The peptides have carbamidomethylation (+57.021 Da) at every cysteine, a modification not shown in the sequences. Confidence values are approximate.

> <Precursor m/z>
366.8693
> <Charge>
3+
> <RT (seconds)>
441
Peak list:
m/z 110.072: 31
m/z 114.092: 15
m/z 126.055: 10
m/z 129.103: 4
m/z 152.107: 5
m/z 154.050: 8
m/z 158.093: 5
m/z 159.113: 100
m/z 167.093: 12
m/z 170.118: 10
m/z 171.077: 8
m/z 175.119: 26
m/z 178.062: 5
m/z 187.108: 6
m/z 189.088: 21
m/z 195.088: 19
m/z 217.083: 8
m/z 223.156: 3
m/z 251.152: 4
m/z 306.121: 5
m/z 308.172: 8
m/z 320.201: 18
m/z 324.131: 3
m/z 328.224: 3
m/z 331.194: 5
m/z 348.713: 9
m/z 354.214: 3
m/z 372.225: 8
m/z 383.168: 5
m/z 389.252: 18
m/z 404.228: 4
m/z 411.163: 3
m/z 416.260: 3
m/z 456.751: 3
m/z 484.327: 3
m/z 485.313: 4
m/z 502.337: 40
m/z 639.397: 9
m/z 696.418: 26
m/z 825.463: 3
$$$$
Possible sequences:
  SVSEGHLK[hydroxyisobutyryl]R, 90%
Modifications: hydroxyisobutyrylation on K8 | Share of listed intensity explained: 83% | Organism: Mus musculus | Observed mass: 1097.586 Da | Order not fixed by the main ion series: S1-V2
Fragment matches:
159.11	a2
502.34	y3
110.07	imm. H
175.12	y1
696.42	y5
189.09	internal-SE-CO
195.09	internal-GH
389.25	y2
320.20	y4(2+)
167.09	internal-GH-CO
348.71	y5(2+)
639.40	y4
308.17	internal-GHL
217.08	internal-SE
372.23	y2-NH3
187.11	b2
306.12	internal-EGH-H2O
158.09	y1-NH3
485.31	y3-NH3
251.15	internal-HL
404.23	y6-H2O(2+)
456.75	y7(2+)
484.33	y3-H2O
223.16	internal-HL-CO
825.46	y6
328.22	internal-LK[hydroxyisobutyryl]
324.13	internal-EGH
411.16	internal-SEGH

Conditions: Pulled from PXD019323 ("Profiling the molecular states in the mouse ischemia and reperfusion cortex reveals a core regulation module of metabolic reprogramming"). Organism(s): Mus musculus. Digestion enzyme: trypsin. Note that the data were acquired on Q Exactive Plus with HCD fragmentation.